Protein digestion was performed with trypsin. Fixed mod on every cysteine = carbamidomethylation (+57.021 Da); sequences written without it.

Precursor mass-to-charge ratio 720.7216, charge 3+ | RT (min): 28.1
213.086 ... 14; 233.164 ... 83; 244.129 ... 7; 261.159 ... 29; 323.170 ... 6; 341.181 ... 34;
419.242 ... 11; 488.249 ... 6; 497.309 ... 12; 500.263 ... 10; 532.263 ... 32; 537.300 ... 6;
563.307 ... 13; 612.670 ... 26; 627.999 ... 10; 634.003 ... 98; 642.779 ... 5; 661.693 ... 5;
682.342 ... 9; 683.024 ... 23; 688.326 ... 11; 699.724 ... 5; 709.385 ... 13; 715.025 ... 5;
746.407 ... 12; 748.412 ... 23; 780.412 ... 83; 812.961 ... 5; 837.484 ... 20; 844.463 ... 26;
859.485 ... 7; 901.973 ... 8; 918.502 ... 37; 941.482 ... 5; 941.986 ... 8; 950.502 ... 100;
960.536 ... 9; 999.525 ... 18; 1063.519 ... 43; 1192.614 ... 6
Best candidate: IFPDKPVTAKPAETR(+14.02)M(+15.99)GSGK
Probability correct: 25%
Next best: IFPDKPVTAKPAE(+14.02)TRM(+15.99)GSGK (10%); anything else (65%)
Assignments under the best match: 1063.52 is y_10; 532.26 is y_10²⁺; 780.41 is y_15²⁺; 844.46 is y_16²⁺; 901.97 is y_17²⁺; 950.50 is y_18²⁺; 634.00 is y_18³⁺; 683.02 is y_19³⁺; 261.16 is b_2; 748.41 is b_14²⁺; 999.53 is y_10-CH4SO; 500.26 is y_10-CH4SO²⁺; 918.50 is y_18-CH4SO²⁺; 941.99 is y_18-NH3²⁺; 341.18 is b_6-NH3²⁺; 233.16 is a_2; 213.09 is int(PD); 244.13 is int(DK); 488.25 is int(FPDK); 497.31 is int(PVTAK); 537.30 is int(PDKPV)